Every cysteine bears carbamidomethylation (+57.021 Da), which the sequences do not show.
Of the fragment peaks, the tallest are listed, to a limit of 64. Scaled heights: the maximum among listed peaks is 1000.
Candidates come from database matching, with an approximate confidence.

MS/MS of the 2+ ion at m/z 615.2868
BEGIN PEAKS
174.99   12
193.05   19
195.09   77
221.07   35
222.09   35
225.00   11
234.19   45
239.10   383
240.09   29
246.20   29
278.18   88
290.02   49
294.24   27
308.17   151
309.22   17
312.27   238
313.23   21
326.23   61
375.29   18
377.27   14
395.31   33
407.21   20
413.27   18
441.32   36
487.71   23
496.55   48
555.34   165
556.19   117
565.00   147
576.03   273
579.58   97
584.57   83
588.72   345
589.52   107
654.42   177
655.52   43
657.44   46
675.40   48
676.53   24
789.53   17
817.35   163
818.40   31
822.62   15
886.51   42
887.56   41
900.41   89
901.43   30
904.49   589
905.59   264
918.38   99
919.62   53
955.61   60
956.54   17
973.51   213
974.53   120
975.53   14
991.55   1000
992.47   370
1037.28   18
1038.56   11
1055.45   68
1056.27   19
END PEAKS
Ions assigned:
312.27 → y(2)
441.32 → y(3)
555.34 → y(4)
654.42 → y(5)
817.35 → y(6)
904.49 → y(7)
991.55 → y(8)
496.55 → y(8)^2
565.00 → y(9)^2
239.10 → b(2)
326.23 → b(3)
413.27 → b(4)
675.40 → b(6)
918.38 → b(8)
1055.45 → b(9)
294.24 → y(2)-H2O
886.51 → y(7)-H2O
973.51 → y(8)-H2O
221.07 → b(2)-H2O
308.17 → b(3)-H2O
395.31 → b(4)-H2O
657.44 → b(6)-H2O
900.41 → b(8)-H2O
655.52 → y(5)+i
676.53 → b(6)+i
818.40 → y(6)+i
905.59 → y(7)+i
992.47 → y(8)+i
1056.27 → b(9)+i
What it could be:
1. THSSYVNEHR | confident, 99%
Modified residues: none
Chemical formula: C51H76N18O18
Calculated mass: 1228.5585 Da
Share of listed intensity explained: 71%
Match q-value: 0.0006
Protein: Ribonuclease 3 (rnc, P51833)
Residues: 42-51
Termini: one end was not made by the enzyme

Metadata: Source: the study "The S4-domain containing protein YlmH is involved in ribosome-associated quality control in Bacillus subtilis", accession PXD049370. The sample is from Bacillus subtilis subsp. subtilis str. 168. The sample: strain: 168; material: cells; medium: LB; extract: anti-FLAG affinity pull-down, in-gel tryptic digest. Proteolytic enzyme: trypsin. The spectra were recorded on Q Exactive Plus. The fragment scans are low resolution (about ±0.5 m/z).